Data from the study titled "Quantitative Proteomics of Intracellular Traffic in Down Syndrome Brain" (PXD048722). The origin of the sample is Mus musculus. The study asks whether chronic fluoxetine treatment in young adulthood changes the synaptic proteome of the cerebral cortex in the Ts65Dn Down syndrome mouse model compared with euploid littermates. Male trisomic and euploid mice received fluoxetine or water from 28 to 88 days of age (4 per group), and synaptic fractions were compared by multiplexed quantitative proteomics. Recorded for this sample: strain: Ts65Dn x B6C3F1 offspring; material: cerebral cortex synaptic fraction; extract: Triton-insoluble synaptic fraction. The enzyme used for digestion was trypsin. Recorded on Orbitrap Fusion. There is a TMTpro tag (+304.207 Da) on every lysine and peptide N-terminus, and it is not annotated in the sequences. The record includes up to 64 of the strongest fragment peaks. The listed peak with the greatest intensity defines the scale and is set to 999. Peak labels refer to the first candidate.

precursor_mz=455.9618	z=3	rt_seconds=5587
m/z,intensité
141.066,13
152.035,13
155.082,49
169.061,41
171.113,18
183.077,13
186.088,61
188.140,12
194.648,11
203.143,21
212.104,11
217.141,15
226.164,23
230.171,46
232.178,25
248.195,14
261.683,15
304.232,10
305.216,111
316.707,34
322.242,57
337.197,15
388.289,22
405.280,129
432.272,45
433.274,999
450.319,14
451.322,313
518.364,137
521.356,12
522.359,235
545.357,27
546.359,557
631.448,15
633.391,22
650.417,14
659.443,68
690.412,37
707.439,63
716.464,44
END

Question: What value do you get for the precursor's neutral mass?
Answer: 1364.864 Da. Working: subtract the proton mass 1.00728 from the m/z, then multiply by 3.

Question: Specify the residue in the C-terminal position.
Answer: K (lysine).

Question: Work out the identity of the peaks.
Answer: internal LG at 171.113; internal GQ at 186.088; y1(2+) at 226.164; y2(2+) at 261.683; intact tag at 305.216; a1 at 405.280; b1 at 433.274; y1 at 451.322; a2 at 518.364; y2 at 522.359; b2 at 546.359; a3 at 631.448; y3-NH3 at 633.391; y3 at 650.417; b3 at 659.443; y4-NH3 at 690.412; y4 at 707.439; b4 at 716.464

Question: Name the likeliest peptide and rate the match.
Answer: QILGQAK (very high, 99%)

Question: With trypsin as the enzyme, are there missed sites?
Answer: There are none.

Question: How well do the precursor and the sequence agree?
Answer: The error is -0.1 ppm relative to the theoretical m/z of 455.9618.

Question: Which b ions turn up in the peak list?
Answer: b1, b2, b3 and b4.

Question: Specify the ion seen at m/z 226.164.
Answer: m/z 226.164 represents y1(2+), namely the last residue (K), charge 2+.